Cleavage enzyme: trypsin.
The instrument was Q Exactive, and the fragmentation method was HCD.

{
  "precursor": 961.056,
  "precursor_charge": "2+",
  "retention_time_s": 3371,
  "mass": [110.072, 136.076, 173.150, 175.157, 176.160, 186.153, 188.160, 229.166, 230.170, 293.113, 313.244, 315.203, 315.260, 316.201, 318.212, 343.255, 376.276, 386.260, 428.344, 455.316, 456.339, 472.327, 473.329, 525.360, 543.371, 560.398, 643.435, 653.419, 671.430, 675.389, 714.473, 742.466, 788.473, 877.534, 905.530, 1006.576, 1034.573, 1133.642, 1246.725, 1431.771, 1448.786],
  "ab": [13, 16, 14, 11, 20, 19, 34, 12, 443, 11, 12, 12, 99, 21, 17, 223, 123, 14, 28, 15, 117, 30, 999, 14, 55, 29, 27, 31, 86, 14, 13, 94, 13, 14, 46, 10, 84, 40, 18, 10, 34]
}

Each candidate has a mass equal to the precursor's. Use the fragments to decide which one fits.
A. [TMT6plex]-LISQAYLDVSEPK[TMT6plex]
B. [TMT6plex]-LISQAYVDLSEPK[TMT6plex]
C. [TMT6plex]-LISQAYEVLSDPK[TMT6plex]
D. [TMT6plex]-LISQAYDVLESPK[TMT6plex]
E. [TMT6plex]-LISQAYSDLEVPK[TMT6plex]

Which one? C, [TMT6plex]-LISQAYEVLSDPK[TMT6plex].

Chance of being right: 99%
Ion assignments: 136.076 (imm. Y) | 230.170 (whole tag) | 293.113 (internal YE) | 315.260 (a1) | 343.255 (b1) | 376.276 (y1) | 428.344 (a2) | 455.316 (y2-H2O) | 456.339 (b2) | 473.329 (y2) | 525.360 (b3-H2O) | 543.371 (b3) | 643.435 (a4) | 653.419 (b4-H2O) | 671.430 (b4) | 675.389 (y4) | 714.473 (a5) | 742.466 (b5) | 788.473 (y5) | 877.534 (a6) | 905.530 (b6) | 1006.576 (a7) | 1034.573 (b7) | 1133.642 (b8) | 1246.725 (b9) | 1431.771 (b11-NH3) | 1448.786 (b11)